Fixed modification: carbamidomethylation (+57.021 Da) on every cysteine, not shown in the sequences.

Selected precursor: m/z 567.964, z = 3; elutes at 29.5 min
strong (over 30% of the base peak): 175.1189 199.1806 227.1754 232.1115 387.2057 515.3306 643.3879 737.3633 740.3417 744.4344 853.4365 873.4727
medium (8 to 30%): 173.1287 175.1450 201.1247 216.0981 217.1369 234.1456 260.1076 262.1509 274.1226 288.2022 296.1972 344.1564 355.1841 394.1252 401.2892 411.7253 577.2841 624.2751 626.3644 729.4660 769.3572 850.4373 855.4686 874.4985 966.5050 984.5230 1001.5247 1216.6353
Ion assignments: 175.1189 = y1 | 288.2022 = y2 | 401.2892 = y3 | 515.3306 = y4 | 643.3879 = y5 | 744.4344 = y6 | 873.4727 = y7 | 1001.5247 = y8 | 1216.6353 = y10 | 227.1754 = b2 | 387.2057 = b3 | 626.3644 = y5-NH3 | 855.4686 = y7-H2O | 984.5230 = y8-NH3 | 199.1806 = a2 | 216.0981 = int(SQ) | 232.1115 = int(CV-CO) | 260.1076 = int(CV) | 274.1226 = int(LC) | 344.1564 = int(SQQ)
Plausible peptides:
* ILCVSQQETQNLIR (prob. 0.90)
Modified residues: only the fixed ones | Cleavages seen: 11 of 13 | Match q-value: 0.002 | Order not shown by the fragments: S5-Q6

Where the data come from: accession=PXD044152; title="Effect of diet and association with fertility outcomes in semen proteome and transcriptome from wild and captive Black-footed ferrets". The origin of the sample is Mustela nigripes. The digestion used trypsin.